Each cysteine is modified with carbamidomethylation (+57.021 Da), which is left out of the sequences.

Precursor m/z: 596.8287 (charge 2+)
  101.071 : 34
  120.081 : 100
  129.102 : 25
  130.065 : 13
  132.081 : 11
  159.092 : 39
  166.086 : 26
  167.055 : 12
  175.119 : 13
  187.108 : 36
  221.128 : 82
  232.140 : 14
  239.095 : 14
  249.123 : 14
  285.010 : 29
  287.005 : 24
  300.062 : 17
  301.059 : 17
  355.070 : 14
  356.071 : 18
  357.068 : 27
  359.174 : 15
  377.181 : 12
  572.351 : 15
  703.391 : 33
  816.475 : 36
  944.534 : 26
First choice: TFQLMNLLGR
ID confidence: high, 99%
Elemental formula: C53H89N15O14S
Precursor error: -0.5 ppm
Backbone bonds with an ion: 6 of 9
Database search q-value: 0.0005
Observed mass: 1191.643 Da
Cleavage: one end was not made by the enzyme
Residues the ladder does not order: T1-F2, N6-L8
Assigned peaks:
175.12,y1+
232.14,y2+
572.35,y5+
703.39,y6+
816.48,y7+
944.53,y8+
249.12,b2+
377.18,b3+
359.17,b3-H2O+
221.13,a2+
101.07,Q immonium
120.08,F immonium

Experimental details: The material is from Rattus norvegicus. Conditions of this sample: method: nanoLC-MS/MS, data-dependent acquisition, label-free. Digestion protease: trypsin.